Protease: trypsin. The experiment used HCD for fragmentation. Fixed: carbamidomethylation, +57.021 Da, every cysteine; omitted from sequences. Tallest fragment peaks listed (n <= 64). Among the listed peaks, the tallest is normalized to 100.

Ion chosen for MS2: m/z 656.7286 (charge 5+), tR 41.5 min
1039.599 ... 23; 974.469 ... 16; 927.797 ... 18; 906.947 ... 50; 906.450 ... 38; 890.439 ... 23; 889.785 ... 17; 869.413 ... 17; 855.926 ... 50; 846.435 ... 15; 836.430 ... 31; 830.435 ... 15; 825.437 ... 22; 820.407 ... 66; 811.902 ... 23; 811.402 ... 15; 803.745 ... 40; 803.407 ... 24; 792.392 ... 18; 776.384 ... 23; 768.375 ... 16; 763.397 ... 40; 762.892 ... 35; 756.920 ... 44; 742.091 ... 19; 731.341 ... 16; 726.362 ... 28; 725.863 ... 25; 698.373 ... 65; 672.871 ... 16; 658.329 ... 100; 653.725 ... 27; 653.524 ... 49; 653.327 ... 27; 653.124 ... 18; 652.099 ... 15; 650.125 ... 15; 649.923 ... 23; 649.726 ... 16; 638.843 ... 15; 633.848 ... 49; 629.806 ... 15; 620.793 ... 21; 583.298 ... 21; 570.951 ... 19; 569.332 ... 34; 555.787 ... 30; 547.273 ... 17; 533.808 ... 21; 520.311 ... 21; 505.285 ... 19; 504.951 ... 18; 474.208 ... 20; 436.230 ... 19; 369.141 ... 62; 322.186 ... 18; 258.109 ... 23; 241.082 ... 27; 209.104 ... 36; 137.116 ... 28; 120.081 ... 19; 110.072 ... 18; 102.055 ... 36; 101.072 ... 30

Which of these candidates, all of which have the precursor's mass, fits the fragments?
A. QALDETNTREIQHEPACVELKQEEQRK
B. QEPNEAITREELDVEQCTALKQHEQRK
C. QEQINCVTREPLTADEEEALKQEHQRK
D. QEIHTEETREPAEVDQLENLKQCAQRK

It's C: QEQINCVTREPLTADEEEALKQEHQRK. In terms of matched b and y ions, the counts are 0 for A, 4 for B, 17 for C and 1 for D.

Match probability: 99%
Peaks accounted for: a1 (101.07); Imm-E (102.06); Imm-H (110.07); b2-NH3 (241.08); b2 (258.11); b3-NH3 (369.14); y8++ (533.81); y13+++ (547.27); y9++ (569.33); y14+++ (570.95); b10-H2O++ (620.79); b10++ (629.81); y10++ (633.85); prec-H2O^5 (653.12); prec-NH3^5 (653.33); prec-NH3^5 13C (653.52); prec-NH3^5 13C2 (653.73); y11++ (698.37); b12-H2O++ (725.86); b12-NH3++ (726.36); y12++ (762.89); y12++ 13C (763.40); b13-H2O++ (776.38); y20+++ (803.41); y20+++ 13C (803.75); y13-H2O++ (811.40); b14-H2O++ (811.90); y13++ (820.41); y6 (825.44); y21+++ (836.43); y14++ (855.93); b15-H2O++ (869.41); y22+++ (889.79); y15++ (906.45); y15++ 13C (906.95); y23+++ (927.80)